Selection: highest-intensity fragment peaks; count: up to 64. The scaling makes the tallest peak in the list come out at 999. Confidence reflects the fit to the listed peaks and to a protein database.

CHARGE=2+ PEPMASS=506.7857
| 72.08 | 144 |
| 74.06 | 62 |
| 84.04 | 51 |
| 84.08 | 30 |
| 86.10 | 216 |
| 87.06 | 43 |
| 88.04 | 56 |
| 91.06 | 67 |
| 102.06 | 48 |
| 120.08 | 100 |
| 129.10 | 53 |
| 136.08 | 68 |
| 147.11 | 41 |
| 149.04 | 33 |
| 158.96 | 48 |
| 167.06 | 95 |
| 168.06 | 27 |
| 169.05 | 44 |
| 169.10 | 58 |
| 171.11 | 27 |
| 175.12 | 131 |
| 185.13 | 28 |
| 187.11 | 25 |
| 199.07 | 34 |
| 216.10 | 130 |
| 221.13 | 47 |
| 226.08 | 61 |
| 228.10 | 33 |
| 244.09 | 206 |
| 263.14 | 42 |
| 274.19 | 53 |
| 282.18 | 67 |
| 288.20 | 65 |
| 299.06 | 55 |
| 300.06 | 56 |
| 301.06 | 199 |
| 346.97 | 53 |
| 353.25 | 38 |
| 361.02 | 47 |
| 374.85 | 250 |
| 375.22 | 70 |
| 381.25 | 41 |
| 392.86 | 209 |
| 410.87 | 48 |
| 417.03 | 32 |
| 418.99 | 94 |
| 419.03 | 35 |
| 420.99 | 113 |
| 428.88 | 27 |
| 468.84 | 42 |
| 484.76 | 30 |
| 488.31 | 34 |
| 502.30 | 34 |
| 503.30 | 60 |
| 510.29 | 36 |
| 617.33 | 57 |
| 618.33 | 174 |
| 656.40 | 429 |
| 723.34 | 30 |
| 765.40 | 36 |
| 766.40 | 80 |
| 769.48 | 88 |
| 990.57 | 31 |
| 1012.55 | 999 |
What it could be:
* NELPAIVEK	0.99
Mods: none; Calculated monoisotopic mass: 1011.5601 Da; Precursor error: -3.2 ppm; Matched intensity: 31%; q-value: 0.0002; Protein: RNA-binding protein (NVIE_028470, A0A060HUK8)
Ion assignments: 147.11 -> y1+ | 375.22 -> y3+ | 488.31 -> y4+ | 656.40 -> y6+ | 769.48 -> y7+ | 244.09 -> b2+ | 129.10 -> y1-H2O+ | 226.08 -> b2-H2O+ | 87.06 -> a1+ | 216.10 -> a2+ | 282.18 -> internal-LPA | 381.25 -> internal-PAIV | 510.29 -> internal-PAIVE | 72.08 -> Imm-V | 84.04 -> Imm-E-H2O | 84.08 -> Imm-K-NH3 | 86.10 -> Imm-L/I | 102.06 -> Imm-E

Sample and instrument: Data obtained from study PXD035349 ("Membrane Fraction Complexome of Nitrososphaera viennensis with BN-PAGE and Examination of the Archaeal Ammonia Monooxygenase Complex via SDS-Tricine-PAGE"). The sample was prepared from Nitrososphaera viennensis EN76. Membrane fractions were isolated by ultracentrifugation, solubilised with DDM and separated by 3-12% BN-PAGE or 15% SDS-Tricine-PAGE. Gel bands were reduced, alkylated and digested with trypsin, chymotrypsin or GluC, then desalted on C18 StageTips. Analysis by nanoLC-MS/MS on a Q Exactive HF-X with HCD. Protein digestion was performed with trypsin. Peaks come from MaxQuant's processed lists, in which most multiply charged fragments are given as 1+.